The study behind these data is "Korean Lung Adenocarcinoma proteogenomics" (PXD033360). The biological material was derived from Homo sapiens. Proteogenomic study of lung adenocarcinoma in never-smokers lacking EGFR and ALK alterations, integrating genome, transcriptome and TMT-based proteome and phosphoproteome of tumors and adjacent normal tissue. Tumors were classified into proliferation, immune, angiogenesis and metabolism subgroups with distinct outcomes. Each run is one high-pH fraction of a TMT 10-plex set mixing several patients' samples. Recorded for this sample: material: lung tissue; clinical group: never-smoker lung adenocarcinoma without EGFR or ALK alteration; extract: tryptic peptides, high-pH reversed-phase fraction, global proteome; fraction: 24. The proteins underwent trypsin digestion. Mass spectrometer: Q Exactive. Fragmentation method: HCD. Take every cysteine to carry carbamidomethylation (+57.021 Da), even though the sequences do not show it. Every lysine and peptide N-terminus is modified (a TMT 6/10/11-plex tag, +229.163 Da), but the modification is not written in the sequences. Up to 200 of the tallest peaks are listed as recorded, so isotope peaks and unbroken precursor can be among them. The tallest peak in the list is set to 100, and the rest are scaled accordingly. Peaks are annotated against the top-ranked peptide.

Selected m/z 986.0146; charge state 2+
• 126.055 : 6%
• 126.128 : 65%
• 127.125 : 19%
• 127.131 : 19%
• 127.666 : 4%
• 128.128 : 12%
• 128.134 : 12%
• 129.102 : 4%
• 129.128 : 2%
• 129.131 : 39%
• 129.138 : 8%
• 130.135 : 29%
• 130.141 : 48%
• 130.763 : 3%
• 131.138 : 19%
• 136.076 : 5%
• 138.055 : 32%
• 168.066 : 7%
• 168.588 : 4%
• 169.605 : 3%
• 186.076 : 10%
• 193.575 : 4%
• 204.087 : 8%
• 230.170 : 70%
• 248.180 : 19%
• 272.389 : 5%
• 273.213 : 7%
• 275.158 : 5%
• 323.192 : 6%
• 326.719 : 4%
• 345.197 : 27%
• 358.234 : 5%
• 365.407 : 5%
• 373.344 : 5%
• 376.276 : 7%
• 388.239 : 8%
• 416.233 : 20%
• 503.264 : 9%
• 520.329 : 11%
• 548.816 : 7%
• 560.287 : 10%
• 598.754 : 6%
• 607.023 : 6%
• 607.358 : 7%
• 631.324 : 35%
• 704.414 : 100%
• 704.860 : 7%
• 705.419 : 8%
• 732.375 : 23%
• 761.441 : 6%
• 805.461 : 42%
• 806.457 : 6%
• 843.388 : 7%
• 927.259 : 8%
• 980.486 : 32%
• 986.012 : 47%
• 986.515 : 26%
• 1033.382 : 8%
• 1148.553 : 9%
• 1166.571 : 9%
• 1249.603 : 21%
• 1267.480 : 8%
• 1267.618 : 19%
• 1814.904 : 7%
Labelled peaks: y1 (376.276) | y3 (520.329) | y4 (607.358) | y5 (704.414) | y6 (805.461) | b1 (345.197) | b2 (416.233) | b3 (503.264) | b4 (560.287) | b5 (631.324) | b6 (732.375) | b8 (980.486) | b9 (1166.571) | b10 (1267.618) | b9-H2O (1148.553) | b10-H2O (1249.603) | a2 (388.239) | precursor^2+ (986.012) | cleaved tag (230.170) | tag reporter (126.128) | tag reporter (127.125) | tag reporter (127.131) | tag reporter (128.128) | tag reporter (128.134) | tag reporter (129.128) | tag reporter (129.131) | tag reporter (129.138) | tag reporter (130.135) | tag reporter (130.141) | tag reporter (131.138) | y5 isotope (705.419) | y6 isotope (806.457) | precursor^2+ isotope (986.515)
Sequence: DASGATFTWTPSSGK, 0.99
PTMs: only the fixed ones
Monoisotopic mass: 1970.0151 Da
Mass error: -0.2 ppm
Share of listed intensity explained: 79%
Bond coverage: 12 of 14
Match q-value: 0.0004
Measured neutral mass: 1970.015 Da
Residues whose order the peaks leave open: F7-T8, S13-G14